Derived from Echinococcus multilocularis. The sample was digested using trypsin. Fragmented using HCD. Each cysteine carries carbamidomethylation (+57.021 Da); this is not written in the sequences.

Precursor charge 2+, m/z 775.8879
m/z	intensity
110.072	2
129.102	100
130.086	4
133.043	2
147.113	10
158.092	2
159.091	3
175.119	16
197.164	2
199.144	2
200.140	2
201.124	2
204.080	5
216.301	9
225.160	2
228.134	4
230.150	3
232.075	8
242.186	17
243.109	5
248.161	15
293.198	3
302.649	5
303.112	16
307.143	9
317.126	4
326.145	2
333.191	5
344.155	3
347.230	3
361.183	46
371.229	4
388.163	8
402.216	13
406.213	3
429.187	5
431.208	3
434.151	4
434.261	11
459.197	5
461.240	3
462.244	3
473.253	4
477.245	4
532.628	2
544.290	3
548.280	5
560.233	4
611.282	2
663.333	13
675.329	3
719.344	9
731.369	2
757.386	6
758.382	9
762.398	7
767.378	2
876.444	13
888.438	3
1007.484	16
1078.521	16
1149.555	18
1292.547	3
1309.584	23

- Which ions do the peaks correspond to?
  147.113 -> y1 +K | 248.161 -> y2 +T | 347.230 -> y3 +V | 434.261 -> y4 +S | 663.333 -> y6 +ND | 762.398 -> y7 +V | 876.444 -> y8 +N | 1007.484 -> y9 +M | 1078.521 -> y10 +A | 1149.555 -> y11 +A | 1309.584 -> y12 +C | 719.344 -> y13^2 +K | 242.186 -> b2 +LK | 402.216 -> b3 +C | 473.253 -> b4 +A | 544.290 -> b5 +A | 675.329 -> b6 +M | 888.438 -> b8 +NV | 129.102 -> y1-H2O | 130.086 -> y1-NH3 | 230.150 -> y2-H2O | 1292.547 -> y12-NH3 | 225.160 -> b2-NH3 | 767.378 -> parent-NH3^2 | 303.112 -> int(CAA) | 317.126 -> int(AMN) | 388.163 -> int(AAMN) | 431.208 -> int(KCAA) | 434.151 -> int(CAAM) | 133.043 -> immonium C(cam)

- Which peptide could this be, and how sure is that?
  LKCAAMNVNDSVTK, 0.99

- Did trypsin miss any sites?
  Yes: after K2 (1 in all).

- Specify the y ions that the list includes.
  y1, y2, y3, y4, y6, y7, y8, y9, y10, y11, y12 and y13.

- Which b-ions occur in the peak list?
  b2, b3, b4, b5, b6 and b8.